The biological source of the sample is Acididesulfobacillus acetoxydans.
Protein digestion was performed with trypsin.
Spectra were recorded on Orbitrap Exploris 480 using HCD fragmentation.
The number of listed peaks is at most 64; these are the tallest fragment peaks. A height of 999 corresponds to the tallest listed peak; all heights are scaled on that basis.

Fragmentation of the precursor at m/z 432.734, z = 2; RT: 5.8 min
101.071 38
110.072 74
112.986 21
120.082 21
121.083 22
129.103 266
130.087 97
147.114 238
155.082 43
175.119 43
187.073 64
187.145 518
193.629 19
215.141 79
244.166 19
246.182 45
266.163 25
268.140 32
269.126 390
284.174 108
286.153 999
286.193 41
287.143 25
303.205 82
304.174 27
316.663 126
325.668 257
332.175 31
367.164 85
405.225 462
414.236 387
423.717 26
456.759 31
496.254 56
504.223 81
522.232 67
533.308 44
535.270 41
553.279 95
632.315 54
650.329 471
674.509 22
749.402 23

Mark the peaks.
110.072  imm H
129.103  y1-H2O
130.087  y1-NH3
147.114  y1
187.145  a2
215.141  b2
266.163  y2-H2O
268.140  y5-H2O++
284.174  y2
316.663  y6-H2O++
325.668  y6++
367.164  internal-PGPD
496.254  y4
504.223  internal-PGPDH
535.270  y5-H2O
553.279  y5
632.315  y6-H2O
650.329  y6

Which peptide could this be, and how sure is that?
TLPGPDHK [very high, 99%]